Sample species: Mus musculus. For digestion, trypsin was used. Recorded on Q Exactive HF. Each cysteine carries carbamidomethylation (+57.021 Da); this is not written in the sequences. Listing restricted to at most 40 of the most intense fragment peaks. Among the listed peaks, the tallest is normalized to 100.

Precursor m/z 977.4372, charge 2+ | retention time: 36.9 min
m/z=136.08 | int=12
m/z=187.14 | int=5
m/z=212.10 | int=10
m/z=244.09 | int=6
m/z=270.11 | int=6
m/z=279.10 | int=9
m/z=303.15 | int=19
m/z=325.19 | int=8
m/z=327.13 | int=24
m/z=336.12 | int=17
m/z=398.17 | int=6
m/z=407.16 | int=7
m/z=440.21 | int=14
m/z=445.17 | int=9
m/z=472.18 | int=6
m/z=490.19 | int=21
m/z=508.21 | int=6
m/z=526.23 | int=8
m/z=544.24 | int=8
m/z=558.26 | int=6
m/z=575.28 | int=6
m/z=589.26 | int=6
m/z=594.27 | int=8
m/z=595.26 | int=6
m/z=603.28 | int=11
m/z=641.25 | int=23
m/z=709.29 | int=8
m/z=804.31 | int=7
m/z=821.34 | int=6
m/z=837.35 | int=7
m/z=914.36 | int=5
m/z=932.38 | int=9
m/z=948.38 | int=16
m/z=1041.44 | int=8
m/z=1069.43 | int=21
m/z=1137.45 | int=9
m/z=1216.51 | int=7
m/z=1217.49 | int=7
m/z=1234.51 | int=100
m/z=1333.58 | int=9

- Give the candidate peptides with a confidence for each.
  YDGATIVPGDQGADYQHF (confident)

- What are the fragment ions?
  1234.51  y11
490.19  b5-H2O
303.15  y2
336.12  b3
948.38  y8-NH3
136.08  imm(Y)
603.28  b6-H2O
279.10  b2
1137.45  y10
1333.58  y12
594.27  y4
526.23  int(PGDQGA)
709.29  y5
837.35  y7
1217.49  y11-NH3
407.16  b4
1216.51  y11-H2O
270.11  int(PGD)
508.21  b5
244.09  int(DQ)
398.17  int(PGDQ)

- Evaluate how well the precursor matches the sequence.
  We calculate m/z 977.4343, so the error is +3.0 ppm.

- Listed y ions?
  y2, y4, y5, y7, y10, y11 and y12.